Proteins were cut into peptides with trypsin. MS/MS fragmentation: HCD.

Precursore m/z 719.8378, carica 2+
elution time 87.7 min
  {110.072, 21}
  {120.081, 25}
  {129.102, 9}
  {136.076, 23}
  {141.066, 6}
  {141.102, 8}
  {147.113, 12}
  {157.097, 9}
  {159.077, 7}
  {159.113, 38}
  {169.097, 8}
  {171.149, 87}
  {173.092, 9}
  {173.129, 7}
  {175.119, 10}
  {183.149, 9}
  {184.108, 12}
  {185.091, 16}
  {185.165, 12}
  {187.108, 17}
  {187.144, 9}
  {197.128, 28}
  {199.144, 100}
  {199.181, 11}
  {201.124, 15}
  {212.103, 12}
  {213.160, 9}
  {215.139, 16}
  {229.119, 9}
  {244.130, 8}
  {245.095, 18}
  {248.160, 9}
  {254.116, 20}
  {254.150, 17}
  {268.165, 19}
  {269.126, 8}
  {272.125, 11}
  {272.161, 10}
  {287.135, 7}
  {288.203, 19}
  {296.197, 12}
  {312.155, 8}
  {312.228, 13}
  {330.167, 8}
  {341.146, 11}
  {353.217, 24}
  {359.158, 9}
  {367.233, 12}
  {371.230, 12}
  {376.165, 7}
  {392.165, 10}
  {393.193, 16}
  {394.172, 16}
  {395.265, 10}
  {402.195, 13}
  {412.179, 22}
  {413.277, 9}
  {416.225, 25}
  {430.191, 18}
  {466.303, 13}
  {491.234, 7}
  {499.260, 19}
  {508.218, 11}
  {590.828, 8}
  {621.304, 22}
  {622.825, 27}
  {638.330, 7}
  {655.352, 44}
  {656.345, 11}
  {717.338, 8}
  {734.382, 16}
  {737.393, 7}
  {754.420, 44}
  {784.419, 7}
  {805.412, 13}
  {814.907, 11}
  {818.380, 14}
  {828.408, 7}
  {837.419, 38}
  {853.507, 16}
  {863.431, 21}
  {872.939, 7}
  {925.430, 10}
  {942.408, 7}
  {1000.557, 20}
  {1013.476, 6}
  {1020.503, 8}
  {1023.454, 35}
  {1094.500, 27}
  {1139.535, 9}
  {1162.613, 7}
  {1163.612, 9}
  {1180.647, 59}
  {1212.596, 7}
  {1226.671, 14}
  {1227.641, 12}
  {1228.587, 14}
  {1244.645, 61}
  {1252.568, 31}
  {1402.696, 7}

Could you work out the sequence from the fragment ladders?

The precursor m/z of 719.8378 at charge 2+ translates to a neutral mass of 1437.661 Da.

The y ions, taken from the C-terminus, build up from water plus a proton (19.018):
y1 175.119: +156.101 = R
y3 393.193: +218.074 = a gap that may be A + M(+15.99), or M + S (this step gives no order)
y4 508.218: +115.025 = D
y5 621.304: +113.086 = L/I
y6 734.382: +113.078 = L/I
y7 863.431: +129.049 = E
y8 1023.454: +160.023 = C(+57.02)
y9 1094.500: +71.046 = A
y11 1252.568: +158.068 = a gap that may be A + S, or G + T (this step gives no order)
How far from the last y ion to MH+? 186.10 = a gap that may be S + V (this step gives no order)

b-ion series, N-terminus onward, starting at 1.007 (a proton):
b2 187.108: +186.101 = a gap that may be S + V (this step gives no order)
b3 244.130: +57.022 = G
b ion 818.380: +574.250 = a stretch of undetermined residues

Between the cleavages of b 244.130 and y 1094.500, by the precursor mass: 101.05 = T

The steps fix <gap 186.101>GTAC(cam)ELLD<gap 218.074>R, where a mass stands for residues that they leave open. L = Leu or Ile.

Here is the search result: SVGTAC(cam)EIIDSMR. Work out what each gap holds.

186.101 = SV (calculated 186.100)
218.074 = SM (calculated 218.073)
Calculated mass 1437.659 Da; observed 1437.661 Da.

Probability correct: 0.99
Assigned peaks: 159.11 -> a2, 169.10 -> b2-H2O, 175.12 -> y1, 187.11 -> b2, 244.13 -> b3, 376.17 -> y3-NH3, 393.19 -> y3, 508.22 -> y4, 621.30 -> y5, 734.38 -> y6, 818.38 -> b8, 863.43 -> y7, 1023.45 -> y8, 1094.50 -> y9, 1252.57 -> y11